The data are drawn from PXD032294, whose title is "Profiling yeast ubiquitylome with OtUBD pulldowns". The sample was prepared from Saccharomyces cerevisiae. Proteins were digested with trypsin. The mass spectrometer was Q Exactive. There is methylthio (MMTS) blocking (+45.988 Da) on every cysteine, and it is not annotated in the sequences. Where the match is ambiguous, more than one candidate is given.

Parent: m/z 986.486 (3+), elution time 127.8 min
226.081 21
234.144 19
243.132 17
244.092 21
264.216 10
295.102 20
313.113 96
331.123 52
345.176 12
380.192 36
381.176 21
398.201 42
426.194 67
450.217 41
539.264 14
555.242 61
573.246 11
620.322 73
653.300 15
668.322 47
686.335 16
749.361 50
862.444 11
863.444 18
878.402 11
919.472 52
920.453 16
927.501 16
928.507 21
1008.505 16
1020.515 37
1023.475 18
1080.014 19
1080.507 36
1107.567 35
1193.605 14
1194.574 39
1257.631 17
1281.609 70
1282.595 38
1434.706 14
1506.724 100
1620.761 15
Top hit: ENSIELINSISHNPQSSSTGLEGLSESK (confidence 99%)
Mods: none
Chemical formula: C122H201N35O50
Cleavages seen: 17 of 27
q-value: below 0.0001
Source protein: Mitochondrial inner membrane i-AAA protease supercomplex subunit MGR1 (MGR1, P25573)
Organism: Saccharomyces cerevisiae
Matched peaks:
y15 1506.724
b3-H2O 313.113
y6 620.322
y13 1281.609
b4-H2O 426.194
b5-H2O 555.242
y9 919.472
b3 331.123
y7 749.361
b6-H2O 668.322
y4 450.217
y12 1194.574
y10 1020.515
y21 2+ iso1 1080.507
b2-H2O 226.081
b2 244.092
y2 234.144
y21 2+ 1080.014
y24 2+ 1257.631
int(IE) 243.132
b6 686.335
y16 1620.761
y3-H2O 345.176
y8 862.444
b5 573.246